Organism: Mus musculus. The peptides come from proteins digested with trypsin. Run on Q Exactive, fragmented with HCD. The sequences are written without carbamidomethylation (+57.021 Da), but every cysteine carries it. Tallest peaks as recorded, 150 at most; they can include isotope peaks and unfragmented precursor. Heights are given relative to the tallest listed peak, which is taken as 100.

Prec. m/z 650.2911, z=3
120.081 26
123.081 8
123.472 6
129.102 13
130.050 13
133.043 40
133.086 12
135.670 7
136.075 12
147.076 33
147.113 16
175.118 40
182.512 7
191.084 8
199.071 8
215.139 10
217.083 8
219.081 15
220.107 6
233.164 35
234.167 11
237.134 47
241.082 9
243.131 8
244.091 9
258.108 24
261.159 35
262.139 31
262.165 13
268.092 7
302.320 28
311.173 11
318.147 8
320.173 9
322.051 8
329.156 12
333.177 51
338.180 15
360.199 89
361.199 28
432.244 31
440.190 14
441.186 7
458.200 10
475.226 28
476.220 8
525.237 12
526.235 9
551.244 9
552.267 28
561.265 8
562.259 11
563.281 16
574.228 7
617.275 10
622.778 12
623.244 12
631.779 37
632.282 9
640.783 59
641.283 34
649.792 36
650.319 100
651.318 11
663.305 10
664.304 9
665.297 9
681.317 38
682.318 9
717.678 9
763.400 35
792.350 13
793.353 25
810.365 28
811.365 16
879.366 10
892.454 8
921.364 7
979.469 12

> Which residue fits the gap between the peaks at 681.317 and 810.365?
The separation is 129.048, consistent with glutamate (E) at residue mass 129.043.

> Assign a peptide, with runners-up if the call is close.
VHTVDEECSELSMVADK
Assignment confidence: 0.99

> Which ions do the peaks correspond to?
147.113 = y1, 262.139 = y2, 333.177 = y3, 432.244 = y4, 563.281 = y5, 763.400 = y7, 892.454 = y8, 979.469 = y9, 237.134 = b2, 338.180 = b3, 552.267 = b5, 681.317 = b6, 810.365 = b7, 129.102 = y1-H2O, 320.173 = b3-H2O, 663.305 = b6-H2O, 792.350 = b7-H2O, 318.147 = SMV internal, 133.043 = Imm-C(cam), 682.318 = b6 isotope, 811.365 = b7 isotope

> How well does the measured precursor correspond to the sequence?
Error -2.0 ppm vs. calculated m/z 650.2924.

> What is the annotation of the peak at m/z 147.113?
m/z 147.113 = y1; the last residue (K), charge 1+.

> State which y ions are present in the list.
y1, y2, y3, y4, y5, y7, y8 and y9.

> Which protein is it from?
Major urinary protein 7 (Mup7, L7MUC7), residues 74 to 90.